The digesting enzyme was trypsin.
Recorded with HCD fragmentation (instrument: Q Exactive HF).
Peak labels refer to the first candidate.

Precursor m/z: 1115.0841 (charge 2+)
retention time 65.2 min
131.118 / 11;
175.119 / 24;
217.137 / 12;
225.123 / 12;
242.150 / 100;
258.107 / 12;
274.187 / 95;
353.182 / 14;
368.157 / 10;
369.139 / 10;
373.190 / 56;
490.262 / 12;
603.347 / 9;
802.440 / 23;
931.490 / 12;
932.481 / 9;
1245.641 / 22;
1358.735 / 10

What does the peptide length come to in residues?
19 residues.

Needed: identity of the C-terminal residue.
Arginine (R).

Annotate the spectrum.
| m/z | ion |
|---|---|
| 242.150 | b2 |
| 274.187 | y2 |
| 373.190 | b3 |
| 175.119 | y1 |
| 802.440 | y7 |
| 1245.641 | y11 |
| 931.490 | y8 |
| 490.262 | y4 |
| 225.123 | b2-NH3 |
| 258.107 | internal QE |
| 1358.735 | y12 |
| 603.347 | y5 |

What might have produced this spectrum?
1) LQMIQEQISNLEAQITDVR, very strong, 99%

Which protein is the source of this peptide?
Keratin, type I cytoskeletal 9 (KRT9, P35527, Homo sapiens), residues 409 to 427.